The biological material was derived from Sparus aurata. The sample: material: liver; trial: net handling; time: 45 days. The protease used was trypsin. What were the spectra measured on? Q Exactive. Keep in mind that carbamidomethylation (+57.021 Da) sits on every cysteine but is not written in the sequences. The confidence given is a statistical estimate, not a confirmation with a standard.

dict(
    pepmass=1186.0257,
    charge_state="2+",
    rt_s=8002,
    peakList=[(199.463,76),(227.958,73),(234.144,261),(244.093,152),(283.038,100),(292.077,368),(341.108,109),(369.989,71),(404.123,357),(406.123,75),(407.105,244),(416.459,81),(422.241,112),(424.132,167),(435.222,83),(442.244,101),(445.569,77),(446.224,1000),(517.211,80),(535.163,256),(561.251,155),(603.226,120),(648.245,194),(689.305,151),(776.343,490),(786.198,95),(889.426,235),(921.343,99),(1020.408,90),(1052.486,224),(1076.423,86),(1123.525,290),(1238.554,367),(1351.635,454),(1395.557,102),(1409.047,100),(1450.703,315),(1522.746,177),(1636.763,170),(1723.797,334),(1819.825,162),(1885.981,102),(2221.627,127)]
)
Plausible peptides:
  MCDQISDAVLDAYLSQDPDSK: 0.99
Modifications: only the fixed ones
Chemical formula: C98H155N25O39S2
Precursor error: +0.5 ppm
Intensity explained: 75%
Cleavages seen: 16 of 20
Measured neutral mass: 2370.037 Da
Residues the ladder does not order: M1-C2, D7-A8, P18-D19, S20-K21
Ion assignments: y_2 234.144, internal-DQ 244.093, b_2 292.077, internal-CDQ 404.123, b_3 407.105, internal-AYLS 435.222, y_4 446.224, internal-CDQI 517.211, b_4 535.163, y_5 561.251, b_5 648.245, y_6 689.305, y_7 776.343, y_8 889.426, b_8 921.343, b_9 1020.408, y_9 1052.486, y_10 1123.525, y_11 1238.554, y_12 1351.635, y_13 1450.703, y_15 1636.763, y_16 1723.797